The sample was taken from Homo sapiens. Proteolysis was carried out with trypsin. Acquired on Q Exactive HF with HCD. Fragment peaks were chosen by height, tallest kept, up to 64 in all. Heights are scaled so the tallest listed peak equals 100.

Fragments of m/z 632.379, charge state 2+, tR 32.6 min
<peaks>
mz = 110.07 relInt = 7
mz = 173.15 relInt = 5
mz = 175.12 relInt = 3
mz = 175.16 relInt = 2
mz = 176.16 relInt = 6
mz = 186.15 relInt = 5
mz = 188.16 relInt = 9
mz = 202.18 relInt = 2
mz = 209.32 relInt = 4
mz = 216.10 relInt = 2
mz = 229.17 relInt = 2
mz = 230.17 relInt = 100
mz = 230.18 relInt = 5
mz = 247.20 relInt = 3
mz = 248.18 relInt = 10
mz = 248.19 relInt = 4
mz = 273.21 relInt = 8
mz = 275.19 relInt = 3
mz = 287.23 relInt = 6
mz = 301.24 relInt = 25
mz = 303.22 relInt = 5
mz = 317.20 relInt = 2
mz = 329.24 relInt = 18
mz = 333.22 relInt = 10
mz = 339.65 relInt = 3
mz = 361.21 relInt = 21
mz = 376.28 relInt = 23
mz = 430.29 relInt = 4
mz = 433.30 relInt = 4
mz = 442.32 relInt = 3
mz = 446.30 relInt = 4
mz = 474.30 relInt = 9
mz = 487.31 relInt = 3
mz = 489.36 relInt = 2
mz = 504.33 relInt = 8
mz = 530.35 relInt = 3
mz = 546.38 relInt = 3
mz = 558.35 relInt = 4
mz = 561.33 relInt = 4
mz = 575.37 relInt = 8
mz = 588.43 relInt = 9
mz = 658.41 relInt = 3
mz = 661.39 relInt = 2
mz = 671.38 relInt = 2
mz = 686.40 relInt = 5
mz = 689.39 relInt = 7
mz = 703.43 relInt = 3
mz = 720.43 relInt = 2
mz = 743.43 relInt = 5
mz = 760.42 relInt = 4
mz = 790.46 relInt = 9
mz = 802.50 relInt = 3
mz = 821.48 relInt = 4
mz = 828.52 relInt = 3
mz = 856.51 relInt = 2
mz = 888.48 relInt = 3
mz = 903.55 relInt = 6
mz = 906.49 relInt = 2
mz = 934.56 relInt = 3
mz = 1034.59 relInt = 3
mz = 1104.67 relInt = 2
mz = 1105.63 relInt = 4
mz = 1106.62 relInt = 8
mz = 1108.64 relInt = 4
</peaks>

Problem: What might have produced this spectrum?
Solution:
  (tmt)-MISQAQK(tmt), 0.99

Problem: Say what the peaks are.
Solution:
230.17: whole tag
333.22: a1
361.21: b1
376.28: y1
446.30: a2
474.30: b2
487.31: y2-NH3
504.33: y2
558.35: y3-NH3
561.33: b3
575.37: y3
661.39: a4
671.38: b4-H2O
686.40: y4-NH3
689.39: b4
703.43: y4
760.42: b5
790.46: y5
888.48: b6
903.55: y6

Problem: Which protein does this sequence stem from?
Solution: Protein FAM83G (FAM83G, A6ND36), residues 168 to 174.

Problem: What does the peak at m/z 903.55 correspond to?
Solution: The ion at m/z 903.55 is y6, corresponding to the last 6 residues (ISQAQK), charge 1+.

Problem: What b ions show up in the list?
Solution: b1, b2, b3, b4, b5 and b6.